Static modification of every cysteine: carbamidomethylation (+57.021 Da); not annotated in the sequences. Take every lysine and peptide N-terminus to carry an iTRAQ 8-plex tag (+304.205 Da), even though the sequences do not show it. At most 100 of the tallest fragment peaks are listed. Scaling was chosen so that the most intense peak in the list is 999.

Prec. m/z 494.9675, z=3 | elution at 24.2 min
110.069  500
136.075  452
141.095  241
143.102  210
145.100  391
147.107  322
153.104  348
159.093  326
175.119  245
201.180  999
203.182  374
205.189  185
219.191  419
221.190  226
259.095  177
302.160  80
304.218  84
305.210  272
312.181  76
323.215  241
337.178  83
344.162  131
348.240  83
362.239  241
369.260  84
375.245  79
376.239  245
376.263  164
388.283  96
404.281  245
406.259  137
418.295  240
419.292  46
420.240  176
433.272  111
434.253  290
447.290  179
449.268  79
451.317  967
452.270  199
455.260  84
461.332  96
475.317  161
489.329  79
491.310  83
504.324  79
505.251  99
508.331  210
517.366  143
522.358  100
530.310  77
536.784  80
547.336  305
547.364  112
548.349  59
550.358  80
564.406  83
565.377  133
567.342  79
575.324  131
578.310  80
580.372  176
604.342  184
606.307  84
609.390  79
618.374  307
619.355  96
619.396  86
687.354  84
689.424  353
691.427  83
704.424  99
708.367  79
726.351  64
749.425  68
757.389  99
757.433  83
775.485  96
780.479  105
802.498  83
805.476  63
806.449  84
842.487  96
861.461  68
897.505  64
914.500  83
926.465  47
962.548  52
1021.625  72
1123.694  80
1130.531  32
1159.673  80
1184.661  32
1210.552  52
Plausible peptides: {"ELAALTEK": "55%", "EIAAAEAAK at M+1": "40%"}
Precursor neutral mass: 1481.881 Da
Assignments (first sequence): 451.317 y_1, 580.372 y_2, 433.272 y_5^2, 434.253 b_1, 547.336 b_2, 618.374 b_3, 689.424 b_4, 802.498 b_5, 406.259 a_1, 305.210 whole tag

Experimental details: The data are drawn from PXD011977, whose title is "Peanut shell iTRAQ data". The sample comes from Arachis hypogaea. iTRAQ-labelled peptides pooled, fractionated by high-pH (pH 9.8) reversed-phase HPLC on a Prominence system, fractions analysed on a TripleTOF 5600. Recorded for this sample: run type: fraction series; material: shell; extract: high-pH reversed-phase peptide fraction; itraq channels: mixed treatment conditions. Digest: trypsin. Measured on TripleTOF 5600.